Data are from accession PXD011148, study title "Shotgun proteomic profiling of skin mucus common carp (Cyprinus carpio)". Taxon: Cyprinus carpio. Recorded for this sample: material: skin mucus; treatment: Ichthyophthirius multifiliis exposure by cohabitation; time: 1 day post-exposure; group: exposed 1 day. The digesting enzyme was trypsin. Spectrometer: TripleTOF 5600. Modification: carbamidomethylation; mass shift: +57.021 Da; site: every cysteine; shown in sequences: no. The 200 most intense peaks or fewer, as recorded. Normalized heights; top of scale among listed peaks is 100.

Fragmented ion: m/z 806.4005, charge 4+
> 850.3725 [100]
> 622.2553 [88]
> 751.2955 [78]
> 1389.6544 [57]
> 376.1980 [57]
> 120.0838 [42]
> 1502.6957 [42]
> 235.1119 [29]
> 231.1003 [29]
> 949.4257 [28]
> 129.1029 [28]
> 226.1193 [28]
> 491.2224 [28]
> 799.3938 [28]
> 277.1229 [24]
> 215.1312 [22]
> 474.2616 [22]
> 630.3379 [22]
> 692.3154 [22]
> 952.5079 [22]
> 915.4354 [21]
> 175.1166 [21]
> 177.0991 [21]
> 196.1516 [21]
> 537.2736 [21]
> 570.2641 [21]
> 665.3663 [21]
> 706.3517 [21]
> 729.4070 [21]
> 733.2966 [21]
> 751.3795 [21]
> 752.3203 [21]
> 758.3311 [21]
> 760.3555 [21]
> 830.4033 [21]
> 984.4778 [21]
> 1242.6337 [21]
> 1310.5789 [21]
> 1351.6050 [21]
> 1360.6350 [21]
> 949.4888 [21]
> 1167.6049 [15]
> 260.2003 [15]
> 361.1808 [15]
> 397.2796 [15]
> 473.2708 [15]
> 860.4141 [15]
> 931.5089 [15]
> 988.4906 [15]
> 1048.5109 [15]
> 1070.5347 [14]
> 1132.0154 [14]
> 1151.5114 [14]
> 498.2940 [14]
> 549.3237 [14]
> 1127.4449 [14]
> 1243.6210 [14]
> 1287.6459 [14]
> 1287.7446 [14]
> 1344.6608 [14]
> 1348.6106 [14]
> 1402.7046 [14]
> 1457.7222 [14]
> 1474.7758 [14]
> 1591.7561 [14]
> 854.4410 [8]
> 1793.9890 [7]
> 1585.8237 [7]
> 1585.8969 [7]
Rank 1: QIFEEEIRELQSQIKDTSVVVEMDNSR
Certainty: very likely
Not ruled out: none in contention
Modifications: none | Molecular formula: C136H224N38O50S | Theoretical neutral mass: 3221.5874 Da | Precursor error: -4.5 ppm | Explained intensity: 32% | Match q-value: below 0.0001 | Observed mass: 3221.573 Da | Order taken from the database: Q1-I7, R8-L10, Q11-K15, D16-S18, N25-S26
Labelled peaks: 175.1166 (y1 +R) | 376.1980 (y3 +NS) | 491.2224 (y4 +D) | 622.2553 (y5 +M) | 751.2955 (y6 +E) | 850.3725 (y7 +V) | 949.4257 (y8 +V) | 1048.5109 (y9 +V) | 1351.6050 (y12 +DTS) | 1167.6049 (y20²⁺) | 1287.6459 (b10) | 733.2966 (y6-H2O) | 1344.6608 (y23-NH3²⁺) | 758.3311 (b6-H2O)